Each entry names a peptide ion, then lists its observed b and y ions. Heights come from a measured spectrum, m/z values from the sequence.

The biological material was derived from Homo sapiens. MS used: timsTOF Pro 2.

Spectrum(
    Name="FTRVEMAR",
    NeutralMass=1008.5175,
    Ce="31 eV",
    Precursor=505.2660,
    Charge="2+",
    mz=[246.156,377.197,405.224,506.239,605.308,633.336,764.376],
    intensity=[36,38,100,21,69,71,79],
    annotation=["y_2","y_3","b_3","y_4","y_5","b_5","b_6"]
)

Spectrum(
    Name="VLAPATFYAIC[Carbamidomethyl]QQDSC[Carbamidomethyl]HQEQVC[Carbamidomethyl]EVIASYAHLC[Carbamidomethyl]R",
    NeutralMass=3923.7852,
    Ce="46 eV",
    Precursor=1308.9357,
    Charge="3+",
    mz=[284.197,553.334,700.403,977.462,981.962,1439.610,1510.191],
    intensity=[100,45,32,36,29,20,42],
    annotation=["b_3","b_6","b_7","y_8","y_16²⁺","y_23²⁺","b_26²⁺"]
)

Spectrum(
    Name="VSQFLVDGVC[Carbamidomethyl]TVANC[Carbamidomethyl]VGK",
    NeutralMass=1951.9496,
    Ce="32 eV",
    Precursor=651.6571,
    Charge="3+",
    mz=[462.235,648.313,747.382,846.436,1008.460],
    intensity=[21,51,55,55,100],
    annotation=["b_4","y_6","y_7","b_8","y_9"]
)

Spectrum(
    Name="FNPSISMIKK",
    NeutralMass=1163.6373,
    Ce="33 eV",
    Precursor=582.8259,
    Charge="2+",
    mz=[359.171,388.292,519.332,606.364,646.320,719.448,806.480,903.533,1018.539],
    intensity=[71,43,62,58,76,100,67,32,15],
    annotation=["b_3","y_3","y_4","y_5","b_6","y_6","y_7","y_8","b_9"]
)

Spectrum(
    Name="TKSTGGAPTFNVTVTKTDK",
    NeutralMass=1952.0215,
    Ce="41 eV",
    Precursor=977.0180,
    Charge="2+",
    mz=[418.230,475.251,491.282,592.330,603.310,691.398,792.446,891.515,1152.626,1262.638,1350.726,1462.754,1535.806],
    intensity=[12,61,98,69,64,12,35,54,26,32,88,25,100],
    annotation=["b_4","b_5","y_4","y_5","b_7","y_6","y_7","y_8","y_10","b_13","y_12","b_15","y_15"]
)